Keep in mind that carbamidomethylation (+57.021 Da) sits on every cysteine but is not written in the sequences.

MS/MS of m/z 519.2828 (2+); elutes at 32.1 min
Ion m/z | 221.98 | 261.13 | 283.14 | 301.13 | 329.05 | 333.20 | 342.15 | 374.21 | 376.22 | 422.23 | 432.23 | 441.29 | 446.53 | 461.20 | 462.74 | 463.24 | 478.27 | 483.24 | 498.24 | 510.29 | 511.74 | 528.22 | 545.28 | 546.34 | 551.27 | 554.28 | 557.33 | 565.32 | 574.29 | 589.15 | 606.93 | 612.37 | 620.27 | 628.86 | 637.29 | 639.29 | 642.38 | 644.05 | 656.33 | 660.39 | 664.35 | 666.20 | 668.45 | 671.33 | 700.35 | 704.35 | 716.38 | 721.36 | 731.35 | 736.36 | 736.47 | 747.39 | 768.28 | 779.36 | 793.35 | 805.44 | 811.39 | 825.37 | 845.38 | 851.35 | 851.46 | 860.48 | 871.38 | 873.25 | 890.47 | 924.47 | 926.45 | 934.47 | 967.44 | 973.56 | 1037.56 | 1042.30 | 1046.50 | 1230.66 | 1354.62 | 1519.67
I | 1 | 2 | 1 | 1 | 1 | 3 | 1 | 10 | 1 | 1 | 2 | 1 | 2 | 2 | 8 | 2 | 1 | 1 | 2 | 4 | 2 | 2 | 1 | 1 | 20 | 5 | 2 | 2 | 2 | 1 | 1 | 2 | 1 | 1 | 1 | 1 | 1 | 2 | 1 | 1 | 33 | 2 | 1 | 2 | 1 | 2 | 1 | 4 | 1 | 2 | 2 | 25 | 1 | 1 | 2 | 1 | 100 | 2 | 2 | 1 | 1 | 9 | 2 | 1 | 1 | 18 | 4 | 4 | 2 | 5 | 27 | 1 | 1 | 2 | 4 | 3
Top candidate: LLM(ox)ISMWK (confident, 98%)
Modified residues: oxidation on M3
Formula: C48H80N10O11S2
Monoisotopic mass: 1036.5449 Da
Precursor mass error: +5.9 ppm
From protein: 1-phosphatidylinositol 4-kinase (AM587_10007928, A0A0W8CQG8)
What each peak is:
261.13: int LM(ox)
333.20: y2
374.21: b3
462.74: y7++
551.27: y4
664.35: y5
747.39: y6-CH4SO
811.39: y6
860.48: y7-CH4SO
924.47: y7
1037.56: p

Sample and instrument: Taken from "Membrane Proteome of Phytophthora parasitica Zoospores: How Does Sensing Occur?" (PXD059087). This one is from Phytophthora nicotianae. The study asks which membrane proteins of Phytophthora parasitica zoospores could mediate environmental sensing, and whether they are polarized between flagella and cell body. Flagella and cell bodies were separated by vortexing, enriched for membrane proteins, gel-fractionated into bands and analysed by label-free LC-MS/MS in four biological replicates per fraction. Protease used: trypsin. Instrument | timsTOF Pro.